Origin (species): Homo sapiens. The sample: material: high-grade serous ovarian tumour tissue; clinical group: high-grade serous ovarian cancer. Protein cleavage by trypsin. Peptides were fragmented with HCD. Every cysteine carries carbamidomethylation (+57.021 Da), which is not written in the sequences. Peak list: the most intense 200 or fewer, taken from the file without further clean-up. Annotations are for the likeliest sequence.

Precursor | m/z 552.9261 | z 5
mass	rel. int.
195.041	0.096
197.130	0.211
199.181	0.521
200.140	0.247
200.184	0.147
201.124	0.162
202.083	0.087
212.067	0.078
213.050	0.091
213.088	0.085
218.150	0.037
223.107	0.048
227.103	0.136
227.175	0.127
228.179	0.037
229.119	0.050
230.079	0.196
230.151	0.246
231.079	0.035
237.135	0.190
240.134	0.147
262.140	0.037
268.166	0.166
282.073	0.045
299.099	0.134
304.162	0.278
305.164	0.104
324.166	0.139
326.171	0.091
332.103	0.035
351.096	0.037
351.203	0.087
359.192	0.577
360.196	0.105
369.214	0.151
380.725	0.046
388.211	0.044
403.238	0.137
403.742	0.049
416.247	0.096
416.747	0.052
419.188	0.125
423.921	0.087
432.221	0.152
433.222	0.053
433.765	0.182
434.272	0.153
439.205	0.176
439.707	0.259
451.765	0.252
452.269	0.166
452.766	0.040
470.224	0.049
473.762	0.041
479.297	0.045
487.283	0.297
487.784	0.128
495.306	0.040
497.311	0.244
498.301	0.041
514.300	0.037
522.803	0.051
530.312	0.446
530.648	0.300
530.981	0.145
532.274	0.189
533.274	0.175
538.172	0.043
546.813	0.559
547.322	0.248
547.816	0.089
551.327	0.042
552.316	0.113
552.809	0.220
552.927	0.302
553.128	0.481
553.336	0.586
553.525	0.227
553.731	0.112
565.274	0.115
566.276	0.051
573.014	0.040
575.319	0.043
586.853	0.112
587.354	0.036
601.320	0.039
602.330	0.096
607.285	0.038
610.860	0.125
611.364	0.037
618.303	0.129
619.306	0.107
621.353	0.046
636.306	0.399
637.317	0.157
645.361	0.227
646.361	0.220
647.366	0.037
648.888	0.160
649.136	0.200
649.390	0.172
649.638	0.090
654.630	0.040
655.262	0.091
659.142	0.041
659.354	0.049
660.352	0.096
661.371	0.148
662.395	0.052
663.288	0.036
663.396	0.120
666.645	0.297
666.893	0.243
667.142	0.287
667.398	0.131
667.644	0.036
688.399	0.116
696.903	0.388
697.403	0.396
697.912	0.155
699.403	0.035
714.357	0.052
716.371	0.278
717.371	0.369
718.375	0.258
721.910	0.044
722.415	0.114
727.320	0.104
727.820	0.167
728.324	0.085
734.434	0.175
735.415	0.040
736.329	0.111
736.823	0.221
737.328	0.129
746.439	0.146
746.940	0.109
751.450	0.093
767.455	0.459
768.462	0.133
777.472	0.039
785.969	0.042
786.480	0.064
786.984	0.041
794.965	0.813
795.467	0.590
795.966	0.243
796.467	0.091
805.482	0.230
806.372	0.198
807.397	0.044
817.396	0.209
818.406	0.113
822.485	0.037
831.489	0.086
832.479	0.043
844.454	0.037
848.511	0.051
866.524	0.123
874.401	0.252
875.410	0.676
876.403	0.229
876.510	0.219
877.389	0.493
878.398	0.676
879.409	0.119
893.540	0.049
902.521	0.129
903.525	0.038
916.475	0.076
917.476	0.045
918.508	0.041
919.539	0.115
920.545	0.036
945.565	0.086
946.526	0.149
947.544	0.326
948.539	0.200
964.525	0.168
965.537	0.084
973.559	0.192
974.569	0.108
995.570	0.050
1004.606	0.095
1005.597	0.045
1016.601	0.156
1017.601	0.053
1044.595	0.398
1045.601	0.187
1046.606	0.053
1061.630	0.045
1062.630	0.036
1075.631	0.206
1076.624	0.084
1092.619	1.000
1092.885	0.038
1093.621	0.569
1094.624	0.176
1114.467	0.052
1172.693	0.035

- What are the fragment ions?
  218.15 -> y2, 514.30 -> y5, 767.46 -> y7, 866.52 -> y8, 433.77 -> y8^2+, 995.57 -> y9, 1092.62 -> y10, 546.81 -> y10^2+, 610.86 -> y11^2+, 696.90 -> y13^2+, 746.44 -> y14^2+, 794.97 -> y15^2+, 530.31 -> y15^3+, 573.01 -> y16^3+, 240.13 -> b3, 495.31 -> b5, 380.73 -> b8^2+, 831.49 -> b9, 416.25 -> b9^2+, 902.52 -> b10, 451.77 -> b10^2+, 973.56 -> b11, 487.28 -> b11^2+, 1044.60 -> b12, 522.80 -> b12^2+, 1172.69 -> b13, 586.85 -> b13^2+, 423.92 -> b14^3+, 200.14 -> y2-H2O, 201.12 -> y2-NH3, 945.57 -> a11, 1016.60 -> a12, 552.93 -> precursor^5+, 268.17 -> int. PVA, 326.17 -> int. PEV, 369.21 -> int. PVAT, 497.31 -> int. PVATK, 621.35 -> int. PRPQAA, 416.75 -> b9^2+ 13C, 452.27 -> b10^2+ 13C, 487.78 -> b11^2+ 13C, 530.65 -> y15^3+ 13C, 530.98 -> y15^3+ 13C2, 553.13 -> precursor^5+ 13C, 587.35 -> b13^2+ 13C, 611.36 -> y11^2+ 13C, 697.40 -> y13^2+ 13C, 746.94 -> y14^2+ 13C, 768.46 -> y7 13C, 795.47 -> y15^2+ 13C, 795.97 -> y15^2+ 13C2, 796.47 -> y15^2+ 13C3, 903.53 -> b10 13C, 974.57 -> b11 13C, 1017.60 -> a12 13C, 1045.60 -> b12 13C, 1046.61 -> b12 13C2, 1093.62 -> y10 13C, 1094.62 -> y10 13C2

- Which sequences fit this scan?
  PAAVRPPAAAAAKPVATKPEVPRPQAAK
Reliability: very high

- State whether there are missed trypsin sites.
  No.

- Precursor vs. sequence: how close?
  Error in ppm: +0.7 (calculated m/z 552.9257).